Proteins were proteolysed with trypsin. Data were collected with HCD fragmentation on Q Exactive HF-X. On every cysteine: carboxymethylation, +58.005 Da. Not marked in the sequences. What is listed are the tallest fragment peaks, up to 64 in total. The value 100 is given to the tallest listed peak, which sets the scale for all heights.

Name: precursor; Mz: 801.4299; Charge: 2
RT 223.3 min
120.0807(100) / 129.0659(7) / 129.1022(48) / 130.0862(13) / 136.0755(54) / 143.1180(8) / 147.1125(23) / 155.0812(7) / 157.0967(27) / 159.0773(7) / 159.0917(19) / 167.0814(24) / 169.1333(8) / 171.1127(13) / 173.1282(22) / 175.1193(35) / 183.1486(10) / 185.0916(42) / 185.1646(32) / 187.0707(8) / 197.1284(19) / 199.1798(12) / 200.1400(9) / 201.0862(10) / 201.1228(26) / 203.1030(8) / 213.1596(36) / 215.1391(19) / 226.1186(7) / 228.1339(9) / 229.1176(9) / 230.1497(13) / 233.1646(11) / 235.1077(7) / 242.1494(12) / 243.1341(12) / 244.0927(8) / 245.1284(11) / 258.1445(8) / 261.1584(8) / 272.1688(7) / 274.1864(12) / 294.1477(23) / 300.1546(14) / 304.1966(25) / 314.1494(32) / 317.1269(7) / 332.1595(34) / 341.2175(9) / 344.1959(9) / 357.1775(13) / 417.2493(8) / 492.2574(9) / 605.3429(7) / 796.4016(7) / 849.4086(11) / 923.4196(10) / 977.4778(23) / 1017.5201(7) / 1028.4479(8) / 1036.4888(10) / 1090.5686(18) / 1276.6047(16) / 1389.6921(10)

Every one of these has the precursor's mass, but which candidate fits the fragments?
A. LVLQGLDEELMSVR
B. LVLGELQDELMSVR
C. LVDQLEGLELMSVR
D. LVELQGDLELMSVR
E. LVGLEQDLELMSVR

The answer is B.

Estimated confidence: very high
Fragment matches: 175.1193 y1 | 185.1646 a2 | 213.1596 b2 | 274.1864 y2 | 344.1959 y3-NH3 | 492.2574 y4 | 605.3429 y5 | 849.4086 y7 | 977.4778 y8 | 1090.5686 y9 | 1276.6047 y11 | 1389.6921 y12